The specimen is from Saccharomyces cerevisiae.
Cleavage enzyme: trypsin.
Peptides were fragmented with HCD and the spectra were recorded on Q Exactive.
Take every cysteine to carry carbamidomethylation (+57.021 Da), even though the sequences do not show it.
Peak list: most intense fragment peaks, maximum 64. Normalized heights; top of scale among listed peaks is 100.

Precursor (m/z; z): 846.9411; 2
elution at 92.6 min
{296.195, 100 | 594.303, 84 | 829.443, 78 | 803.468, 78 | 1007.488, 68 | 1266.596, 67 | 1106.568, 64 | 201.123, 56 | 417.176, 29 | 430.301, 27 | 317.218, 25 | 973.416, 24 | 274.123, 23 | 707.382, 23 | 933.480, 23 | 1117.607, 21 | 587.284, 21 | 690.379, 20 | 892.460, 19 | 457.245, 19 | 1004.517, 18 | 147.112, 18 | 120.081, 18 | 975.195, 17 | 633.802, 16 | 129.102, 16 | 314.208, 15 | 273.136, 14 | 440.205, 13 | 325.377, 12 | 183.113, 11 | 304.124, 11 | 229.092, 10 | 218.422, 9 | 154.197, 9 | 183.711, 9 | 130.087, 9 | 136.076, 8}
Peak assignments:
| m/z | ion |
|---|---|
| 120.081 | imm. F |
| 129.102 | y1-H2O |
| 130.087 | y1-NH3 |
| 136.076 | imm. Y |
| 147.112 | y1 |
| 183.113 | b2-H2O |
| 201.123 | b2 |
| 274.123 | internal-LC |
| 296.195 | b3-H2O |
| 314.208 | b3 |
| 457.245 | y3 |
| 594.303 | y4 |
| 633.802 | y10++ |
| 707.382 | y5 |
| 892.460 | y7 |
| 1007.488 | y8 |
| 1106.568 | y9 |
| 1266.596 | y10 |
Plausible peptides:
  ISILCVDNAIHYFK, probability 0.99
Modifications: only the fixed ones | Calculated mass: 1691.8705 Da | Error: -1.7 ppm | Intensity explained: 58% | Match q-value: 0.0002 | From protein: Protein transport protein SEC24 (SEC24, P40482) | Location: 345-358 | Observed mass: 1691.868 Da